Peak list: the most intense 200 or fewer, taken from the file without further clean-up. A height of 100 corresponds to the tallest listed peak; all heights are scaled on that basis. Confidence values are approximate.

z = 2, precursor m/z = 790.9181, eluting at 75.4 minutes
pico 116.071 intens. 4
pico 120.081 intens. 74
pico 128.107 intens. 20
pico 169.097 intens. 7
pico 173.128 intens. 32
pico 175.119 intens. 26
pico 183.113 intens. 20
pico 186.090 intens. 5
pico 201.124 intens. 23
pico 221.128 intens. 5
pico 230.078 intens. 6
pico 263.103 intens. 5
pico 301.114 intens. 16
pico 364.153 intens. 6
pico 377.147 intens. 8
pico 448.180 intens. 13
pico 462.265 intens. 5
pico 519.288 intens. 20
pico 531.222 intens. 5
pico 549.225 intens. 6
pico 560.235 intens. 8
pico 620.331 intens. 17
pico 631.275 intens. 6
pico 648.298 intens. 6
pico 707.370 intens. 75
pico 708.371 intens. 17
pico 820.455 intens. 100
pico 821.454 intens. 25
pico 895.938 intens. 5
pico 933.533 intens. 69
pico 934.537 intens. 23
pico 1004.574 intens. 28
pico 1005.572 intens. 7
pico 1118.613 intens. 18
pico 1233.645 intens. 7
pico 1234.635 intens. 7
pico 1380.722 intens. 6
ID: VTFDNAIISTGSTVR (almost certain)
PTMs: none; Chemical formula: C68H113N19O24; Calculated monoisotopic mass: 1579.8206 Da; Precursor mass error: +0.7 ppm; Bond coverage: 11 of 14; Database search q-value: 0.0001; Measured neutral mass: 1579.822 Da; Residues whose order the peaks leave open: V1-T2, S12-V14
What each peak is:
y(1): 175.119
y(4): 462.265
y(5): 519.288
y(6): 620.331
y(7): 707.370
y(8): 820.455
y(9): 933.533
y(10): 1004.574
y(11): 1118.613
y(12): 1233.645
y(13): 1380.722
b(2): 201.124
b(6): 648.298
b(2)-H2O: 183.113
b(5)-NH3: 560.235
b(6)-NH3: 631.275
a(2): 173.128
DN internal: 230.078
FD internal: 263.103
DNA internal: 301.114
TFD internal: 364.153
FDN internal: 377.147
FDNA internal: 448.180
Imm-F: 120.081
y(7)+i: 708.371
y(8)+i: 821.454
y(9)+i: 934.537
y(10)+i: 1005.572

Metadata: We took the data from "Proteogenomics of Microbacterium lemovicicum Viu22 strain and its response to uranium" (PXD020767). The sample comes from Microbacterium sp. LEw-1055. Experimental condition: strain: Viu22. Proteolysis: trypsin. Instrument of acquisition: Q Exactive HF.